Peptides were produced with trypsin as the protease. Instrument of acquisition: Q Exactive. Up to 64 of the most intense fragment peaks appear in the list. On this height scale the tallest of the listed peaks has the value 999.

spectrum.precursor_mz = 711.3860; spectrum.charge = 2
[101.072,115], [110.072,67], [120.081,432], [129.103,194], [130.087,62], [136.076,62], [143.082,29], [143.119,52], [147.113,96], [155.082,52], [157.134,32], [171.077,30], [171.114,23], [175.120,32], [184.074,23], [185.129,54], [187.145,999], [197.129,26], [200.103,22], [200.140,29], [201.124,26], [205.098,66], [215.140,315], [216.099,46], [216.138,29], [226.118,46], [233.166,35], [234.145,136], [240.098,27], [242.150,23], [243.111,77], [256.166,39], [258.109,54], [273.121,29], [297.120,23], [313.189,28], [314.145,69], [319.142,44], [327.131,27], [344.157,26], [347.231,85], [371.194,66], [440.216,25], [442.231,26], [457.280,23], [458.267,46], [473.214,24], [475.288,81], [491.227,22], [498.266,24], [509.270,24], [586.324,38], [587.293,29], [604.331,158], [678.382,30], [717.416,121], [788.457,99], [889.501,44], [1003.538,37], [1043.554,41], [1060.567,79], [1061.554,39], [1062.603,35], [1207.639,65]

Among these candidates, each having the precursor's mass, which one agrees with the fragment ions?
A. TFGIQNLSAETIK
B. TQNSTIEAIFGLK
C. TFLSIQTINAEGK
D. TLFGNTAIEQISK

TLFGNTAIEQISK, labeled D. In terms of matched b and y ions, the counts are 2 for A, 2 for B, 2 for C and 12 for D.

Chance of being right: 99%
Ions assigned:
- 147.11: y1
- 234.15: y2
- 347.23: y3
- 475.29: y4
- 604.33: y5
- 717.42: y6
- 788.46: y7
- 889.50: y8
- 1003.54: y9
- 1060.57: y10
- 1207.64: y11
- 215.14: b2
- 129.10: y1-H2O
- 130.09: y1-NH3
- 216.14: y2-H2O
- 457.28: y4-H2O
- 458.27: y4-NH3
- 586.32: y5-H2O
- 197.13: b2-H2O
- 187.15: a2
- 157.13: int. AI-CO
- 185.13: int. AI
- 201.12: int. IS
- 205.10: int. FG
- 216.10: int. NT
- 240.10: int. EQ-H2O
- 242.15: int. QI
- 258.11: int. EQ
- 273.12: int. GNT
- 319.14: int. FGN
- 344.16: int. GNTA
- 371.19: int. IEQ
- 442.23: int. AIEQ
- 101.07: imm(Q)
- 120.08: imm(F)